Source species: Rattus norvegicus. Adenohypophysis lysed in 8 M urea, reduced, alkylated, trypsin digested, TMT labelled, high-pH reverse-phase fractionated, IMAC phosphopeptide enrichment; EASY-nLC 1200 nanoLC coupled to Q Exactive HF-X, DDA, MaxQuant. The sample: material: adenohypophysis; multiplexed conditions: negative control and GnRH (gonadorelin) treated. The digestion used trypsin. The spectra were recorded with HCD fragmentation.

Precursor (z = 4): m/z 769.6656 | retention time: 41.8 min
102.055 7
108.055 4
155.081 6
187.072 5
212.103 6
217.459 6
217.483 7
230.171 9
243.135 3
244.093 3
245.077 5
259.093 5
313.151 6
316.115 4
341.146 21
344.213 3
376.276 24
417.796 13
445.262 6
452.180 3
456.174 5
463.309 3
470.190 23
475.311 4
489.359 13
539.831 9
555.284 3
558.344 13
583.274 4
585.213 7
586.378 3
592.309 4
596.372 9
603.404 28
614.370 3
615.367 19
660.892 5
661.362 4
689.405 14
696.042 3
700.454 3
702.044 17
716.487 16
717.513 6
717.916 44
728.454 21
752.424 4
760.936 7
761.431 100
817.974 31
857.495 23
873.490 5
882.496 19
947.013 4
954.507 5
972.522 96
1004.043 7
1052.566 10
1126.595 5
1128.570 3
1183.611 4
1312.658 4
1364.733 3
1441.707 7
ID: (tmt)-NTLGLEDPGGEEISGGELEDTK(tmt)K(tmt)
Match confidence: 0.99
Competing matches: n/a
Mods: a TMT 6/10/11-plex tag on the N-terminus, a TMT 6/10/11-plex tag on K22 and a TMT 6/10/11-plex tag on K23
Precursor error: +3.4 ppm
Backbone bonds with an ion: 21 of 22
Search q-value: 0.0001
Fragment matches:
102.055 7 imm(E)
108.055 4 none
155.081 6 int PG
187.072 5 int GE
212.103 6 int PGG
217.459 6 none
217.483 7 none
230.171 9 whole tag
243.135 3 int LE
244.093 3 int GGE
245.077 5 int ED
259.093 5 int EE
313.151 6 none
316.115 4 int GEE
341.146 21 int PGGE
344.213 3 b1
376.276 24 y1
417.796 13 y3 2+
445.262 6 b2
452.180 3 none
456.174 5 none
463.309 3 none
470.190 23 int PGGEE
475.311 4 y4 2+
489.359 13 none
539.831 9 y5 2+
555.284 3 none
558.344 13 b3
583.274 4 int PGGEEI
585.213 7 none
586.378 3 none
592.309 4 none
596.372 9 y6 2+
603.404 28 none
614.370 3 none
615.367 19 b4
660.892 5 y7 2+
661.362 4 none
689.405 14 y8 2+
696.042 3 none
700.454 3 a5
702.044 17 y16 3+
716.487 16 none
717.513 6 none
717.916 44 y9 2+
728.454 21 b5
752.424 4 y10-H2O 2+
760.936 7 none
761.431 100 y10 2+
817.974 31 y11 2+
857.495 23 b6
873.490 5 y12-H2O 2+
882.496 19 y12 2+
947.013 4 y13 2+
954.507 5 b7-H2O
972.522 96 b7
1004.043 7 y15 2+
1052.566 10 y16 2+
1126.595 5 b9
1128.570 3 none
1183.611 4 b10
1312.658 4 b11
1364.733 3 none
1441.707 7 b12